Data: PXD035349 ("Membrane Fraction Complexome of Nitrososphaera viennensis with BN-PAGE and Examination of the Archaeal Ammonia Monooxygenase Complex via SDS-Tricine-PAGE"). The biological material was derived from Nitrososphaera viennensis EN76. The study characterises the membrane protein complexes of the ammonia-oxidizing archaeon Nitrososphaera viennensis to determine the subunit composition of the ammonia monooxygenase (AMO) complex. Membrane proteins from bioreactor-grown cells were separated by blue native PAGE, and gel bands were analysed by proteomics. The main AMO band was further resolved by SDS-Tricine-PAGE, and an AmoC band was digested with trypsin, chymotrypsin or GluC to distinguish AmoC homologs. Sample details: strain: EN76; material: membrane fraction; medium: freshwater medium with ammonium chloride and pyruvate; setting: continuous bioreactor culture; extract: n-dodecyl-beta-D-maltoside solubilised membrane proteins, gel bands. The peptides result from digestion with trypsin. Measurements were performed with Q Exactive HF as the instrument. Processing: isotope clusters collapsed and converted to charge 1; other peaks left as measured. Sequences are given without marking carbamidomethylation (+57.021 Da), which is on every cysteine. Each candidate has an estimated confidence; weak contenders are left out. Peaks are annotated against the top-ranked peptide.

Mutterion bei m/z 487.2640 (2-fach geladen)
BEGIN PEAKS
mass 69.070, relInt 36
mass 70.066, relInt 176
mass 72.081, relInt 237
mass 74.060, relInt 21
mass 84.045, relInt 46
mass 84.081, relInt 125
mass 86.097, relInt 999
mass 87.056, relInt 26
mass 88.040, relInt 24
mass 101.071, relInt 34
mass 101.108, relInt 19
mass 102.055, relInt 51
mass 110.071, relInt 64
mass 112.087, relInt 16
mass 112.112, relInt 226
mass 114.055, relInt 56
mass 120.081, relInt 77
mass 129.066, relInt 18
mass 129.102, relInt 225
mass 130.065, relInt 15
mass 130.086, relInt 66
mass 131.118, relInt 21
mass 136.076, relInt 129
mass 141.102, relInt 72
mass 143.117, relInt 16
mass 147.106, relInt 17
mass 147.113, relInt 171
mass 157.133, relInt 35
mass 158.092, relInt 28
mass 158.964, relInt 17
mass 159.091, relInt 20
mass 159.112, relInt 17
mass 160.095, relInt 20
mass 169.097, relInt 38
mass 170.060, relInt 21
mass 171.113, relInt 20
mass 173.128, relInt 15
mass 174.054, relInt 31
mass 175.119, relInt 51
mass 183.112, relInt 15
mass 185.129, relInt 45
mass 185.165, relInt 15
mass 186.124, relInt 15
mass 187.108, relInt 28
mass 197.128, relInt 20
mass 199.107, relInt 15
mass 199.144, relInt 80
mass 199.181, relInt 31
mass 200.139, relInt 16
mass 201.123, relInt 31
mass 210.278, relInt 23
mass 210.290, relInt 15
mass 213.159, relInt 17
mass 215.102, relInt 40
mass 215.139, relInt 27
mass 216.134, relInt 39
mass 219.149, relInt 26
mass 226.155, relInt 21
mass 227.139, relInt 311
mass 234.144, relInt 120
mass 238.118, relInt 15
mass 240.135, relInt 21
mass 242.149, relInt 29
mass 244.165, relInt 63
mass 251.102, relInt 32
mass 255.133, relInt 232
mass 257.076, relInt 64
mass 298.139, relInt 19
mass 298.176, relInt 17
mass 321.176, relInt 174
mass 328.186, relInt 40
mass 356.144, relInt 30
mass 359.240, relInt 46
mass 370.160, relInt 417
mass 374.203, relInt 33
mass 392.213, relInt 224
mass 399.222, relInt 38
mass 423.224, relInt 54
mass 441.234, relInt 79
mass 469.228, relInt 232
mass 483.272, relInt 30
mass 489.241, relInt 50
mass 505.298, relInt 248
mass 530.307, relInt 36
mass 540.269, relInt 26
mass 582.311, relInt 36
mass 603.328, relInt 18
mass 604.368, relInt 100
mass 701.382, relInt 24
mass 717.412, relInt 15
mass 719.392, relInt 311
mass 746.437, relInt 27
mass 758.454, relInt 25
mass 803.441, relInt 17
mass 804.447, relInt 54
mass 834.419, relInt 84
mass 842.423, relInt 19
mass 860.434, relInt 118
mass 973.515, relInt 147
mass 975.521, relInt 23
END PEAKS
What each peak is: 147.113 -> y1 +K, 234.144 -> y2 +S, 321.176 -> y3 +S, 392.213 -> y4 +A, 505.298 -> y5 +I, 604.368 -> y6 +V, 719.392 -> y7 +D, 834.419 -> y8 +D, 255.133 -> b2 +[+26.0157]-ID, 370.160 -> b3 +D, 469.228 -> b4 +V, 582.311 -> b5 +I, 129.102 -> y1-H2O, 130.086 -> y1-NH3, 216.134 -> y2-H2O, 374.203 -> y4-H2O, 701.382 -> y7-H2O, 112.112 -> a1, 227.139 -> a2, 441.234 -> a4, 973.515 -> p, 157.133 -> IA-CO internal, 185.129 -> IA internal, 185.165 -> VI-CO internal, 187.108 -> DV-CO internal, 213.159 -> VI internal, 215.102 -> DV internal, 328.186 -> DVI internal, 399.222 -> DVIA internal, 72.081 -> immonium V, 84.081 -> immonium K-NH3, 86.097 -> immonium L/I, 88.040 -> immonium D, 101.108 -> immonium K
Putative peptide: [+26.0157]-IDDVIASSK
Assignment confidence: good, 85%
Mods: an acetaldehyde adduct on the N-terminus
Mass error: +0.7 ppm
Intensity explained: 69%